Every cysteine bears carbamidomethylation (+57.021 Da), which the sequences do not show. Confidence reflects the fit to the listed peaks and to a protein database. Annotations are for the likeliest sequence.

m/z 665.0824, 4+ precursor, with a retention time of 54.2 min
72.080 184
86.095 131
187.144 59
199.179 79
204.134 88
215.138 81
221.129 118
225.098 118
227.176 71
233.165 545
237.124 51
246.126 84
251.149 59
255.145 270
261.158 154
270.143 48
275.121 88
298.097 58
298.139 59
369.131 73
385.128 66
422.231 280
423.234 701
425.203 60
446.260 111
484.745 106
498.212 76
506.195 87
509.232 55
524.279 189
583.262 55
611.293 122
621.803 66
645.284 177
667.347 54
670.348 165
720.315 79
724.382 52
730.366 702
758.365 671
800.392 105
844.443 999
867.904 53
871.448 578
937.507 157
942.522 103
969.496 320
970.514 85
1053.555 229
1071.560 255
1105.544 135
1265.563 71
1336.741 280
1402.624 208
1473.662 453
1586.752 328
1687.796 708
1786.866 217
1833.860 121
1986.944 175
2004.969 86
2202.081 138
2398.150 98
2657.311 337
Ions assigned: imm V at 72.080 | imm L/I at 86.095 | internal TL-CO at 187.144 | internal LL-CO at 199.179 | internal TL at 215.138 | internal SH at 225.098 | internal LL at 227.176 | a2 at 233.165 | y2 at 255.145 | b2 at 261.158 | internal TPA at 270.143 | internal HC at 298.097 | internal PAE at 298.139 | internal ACH at 369.131 | internal SHC at 385.128 | y4 at 423.234 | y9^2 at 484.745 | internal LSHC at 498.212 | internal ACHH at 506.195 | y5 at 524.279 | y11^2 at 621.803 | b5 at 645.284 | a6 at 730.366 | b6 at 758.365 | y7 at 800.392 | b7 at 871.448 | a8 at 942.522 | b8 at 970.514 | b9-H2O at 1053.555 | b9 at 1071.560 | y10 at 1105.544 | y12 at 1402.624 | y13 at 1473.662 | y14 at 1586.752 | y15 at 1687.796 | b15 at 1786.866 | b17 at 1986.944 | precursor at 2657.311
Ranking:
  FLSHCLLVTLACHHPAEFTPAVH - secure, 99%
Modified residues: only the fixed ones | Chemical formula: C121H181N33O31S2 | Calculated mass: 2656.3043 Da | Share of listed intensity explained: 69% | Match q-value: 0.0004

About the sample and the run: Proteolysis was carried out with trypsin. MS/MS acquired on timsTOF HT.